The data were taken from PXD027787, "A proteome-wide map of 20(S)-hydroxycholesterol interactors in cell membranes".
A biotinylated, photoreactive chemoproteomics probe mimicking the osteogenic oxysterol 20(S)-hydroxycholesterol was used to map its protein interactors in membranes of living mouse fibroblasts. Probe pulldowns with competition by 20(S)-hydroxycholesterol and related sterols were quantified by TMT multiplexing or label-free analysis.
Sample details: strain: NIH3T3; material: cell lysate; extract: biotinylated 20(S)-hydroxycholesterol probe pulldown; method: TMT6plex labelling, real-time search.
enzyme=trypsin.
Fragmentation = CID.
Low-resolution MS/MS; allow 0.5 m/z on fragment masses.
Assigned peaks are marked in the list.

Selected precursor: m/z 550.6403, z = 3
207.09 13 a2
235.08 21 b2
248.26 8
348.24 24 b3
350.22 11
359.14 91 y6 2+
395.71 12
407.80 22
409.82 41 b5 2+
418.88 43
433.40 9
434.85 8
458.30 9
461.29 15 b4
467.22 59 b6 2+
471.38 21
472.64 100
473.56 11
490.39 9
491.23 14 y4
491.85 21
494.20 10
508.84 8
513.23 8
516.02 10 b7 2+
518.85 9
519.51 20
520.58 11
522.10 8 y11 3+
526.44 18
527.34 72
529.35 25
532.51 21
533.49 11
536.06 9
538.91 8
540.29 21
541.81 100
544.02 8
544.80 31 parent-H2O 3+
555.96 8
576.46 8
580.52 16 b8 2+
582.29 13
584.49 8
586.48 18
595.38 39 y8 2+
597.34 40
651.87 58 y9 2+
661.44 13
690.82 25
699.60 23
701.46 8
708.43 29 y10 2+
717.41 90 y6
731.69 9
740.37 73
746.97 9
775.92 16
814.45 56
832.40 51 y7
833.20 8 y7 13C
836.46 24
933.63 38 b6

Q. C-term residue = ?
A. It is arginine (R).

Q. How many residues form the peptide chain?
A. It contains 12 residues.

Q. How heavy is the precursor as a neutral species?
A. 1648.899 Da, where the mass equals 3 times (m/z − 1.00728).

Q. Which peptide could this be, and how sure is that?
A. SFLLK[TMT6plex]DPETSQR
Chance of being right: 0.99
Next best: -

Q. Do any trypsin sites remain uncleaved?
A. Missed sites: 1, after K5.